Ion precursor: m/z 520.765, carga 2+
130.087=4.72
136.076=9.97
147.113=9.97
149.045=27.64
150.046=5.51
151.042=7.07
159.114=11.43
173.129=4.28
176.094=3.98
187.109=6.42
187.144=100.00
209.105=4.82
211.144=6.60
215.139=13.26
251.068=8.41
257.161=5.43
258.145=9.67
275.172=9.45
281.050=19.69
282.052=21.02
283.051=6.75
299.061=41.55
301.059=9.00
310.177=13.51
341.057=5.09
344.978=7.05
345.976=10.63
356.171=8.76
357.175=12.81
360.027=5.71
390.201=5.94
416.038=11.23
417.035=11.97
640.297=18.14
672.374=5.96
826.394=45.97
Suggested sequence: TISVSYDQK [very strong]
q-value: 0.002
Protein: DNA, SC026 (AO090026000357, Q2UF42)
Location: 32-40
Organism: Aspergillus oryzae
Precursor neutral mass: 1039.515 Da
Peptide ends: one end was not made by the enzyme
Peak identities: a2 187.144; y7 826.394; y5 640.297; b2 215.139; int SV-CO 159.114; y1 147.113; imm. Y 136.076; y2-NH3 258.145; y2 275.172; int SV 187.109; y3 390.201; y2-H2O 257.161; y1-NH3 130.087

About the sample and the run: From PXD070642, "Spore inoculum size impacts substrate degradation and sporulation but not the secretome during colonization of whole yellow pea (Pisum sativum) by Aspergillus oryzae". Species listed for the study: Lathyrus oleraceus and Aspergillus oryzae RIB40. The sample: material: aqueous extract of colonized pea; time: 7 days; medium: whole yellow pea (solid-state fermentation). Digestion of the proteins employed trypsin. MS instrument: Orbitrap Exploris 480.